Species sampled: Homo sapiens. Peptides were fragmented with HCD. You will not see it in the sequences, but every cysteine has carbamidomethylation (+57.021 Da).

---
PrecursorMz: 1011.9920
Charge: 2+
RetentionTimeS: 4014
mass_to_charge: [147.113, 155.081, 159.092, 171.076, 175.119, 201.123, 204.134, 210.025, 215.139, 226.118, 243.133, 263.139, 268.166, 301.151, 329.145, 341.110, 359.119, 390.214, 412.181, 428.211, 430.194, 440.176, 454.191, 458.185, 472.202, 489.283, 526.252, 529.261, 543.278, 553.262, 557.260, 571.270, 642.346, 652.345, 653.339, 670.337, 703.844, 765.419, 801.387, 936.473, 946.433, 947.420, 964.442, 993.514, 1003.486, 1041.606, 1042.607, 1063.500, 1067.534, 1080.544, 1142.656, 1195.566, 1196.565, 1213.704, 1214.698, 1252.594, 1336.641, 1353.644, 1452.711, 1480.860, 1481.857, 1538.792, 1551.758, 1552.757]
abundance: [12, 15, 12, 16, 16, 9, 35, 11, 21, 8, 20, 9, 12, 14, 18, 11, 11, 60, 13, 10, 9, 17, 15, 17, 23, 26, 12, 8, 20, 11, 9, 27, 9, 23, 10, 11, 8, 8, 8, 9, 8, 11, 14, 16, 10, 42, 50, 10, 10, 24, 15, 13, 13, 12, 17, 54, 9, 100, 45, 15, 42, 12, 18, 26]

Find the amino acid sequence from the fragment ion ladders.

The 2+ precursor ion, m/z 1011.9920, has neutral mass 2021.969 Da.

y ions, from the C-terminus, starting at water plus a proton (19.018):
y1 147.113: +128.095 = K
y2 204.134: +57.021 = G
y3 390.214: +186.080 = W
y4 489.283: +99.069 = V
y5 652.345: +163.062 = Y
y6 765.419: +113.074 = L/I
y? 993.514: +228.095 = a gap, perhaps D + L/I, or E + V, or M + P, or N + N
y? 1080.544: +87.030 = S
y? 1195.566: +115.022 = D
y? 1252.594: +57.028 = G
y? 1353.644: +101.050 = T
y? 1452.711: +99.067 = V
The whole peptide (MH+) lies 570.27 above the last y ion, matching a gap of unknown composition

b-ion ladder, read starting at the N-terminus, from a single proton (1.007):
b2 243.133: +242.126 = a gap, perhaps E + L/I, or K + N
b? 472.202: +229.069 = a gap, perhaps D + N
b? 571.270: +99.068 = V
b? 670.337: +99.067 = V

Together the steps give <242.126><229.069>VVTGDS<228.095>LYVWGK, with each open stretch written as its mass. Any L could be I.

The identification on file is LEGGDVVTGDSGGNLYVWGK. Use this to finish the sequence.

LE weighs 242.127, for the gap of 242.126.
GGD weighs 229.070, for the gap of 229.069.
GGN weighs 228.086, for the gap of 228.095.
Total: 2021.969 Da calculated, 2021.969 Da from the precursor.

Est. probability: 99%
Peak identities:
y(1): 147.113
Imm-W: 159.092
VT internal: 201.123
y(2): 204.134
a(2): 215.139
b(2): 243.133
YV internal: 263.139
GGDV internal: 329.145
EGGD internal: 359.119
y(3): 390.214
b(5)-H2O: 454.191
b(5): 472.202
y(4): 489.283
a(6): 543.278
b(6)-H2O: 553.262
b(6): 571.270
a(7): 642.346
y(5): 652.345
b(7): 670.337
y(6): 765.419
y(19)-H2O^2: 946.433
y(9): 993.514
p-NH3^2: 1003.486
y(10): 1080.544
y(11): 1195.566
y(11) iso1: 1196.565
y(12): 1252.594
y(13): 1353.644
y(14): 1452.711
y(15): 1551.758
y(15) iso1: 1552.757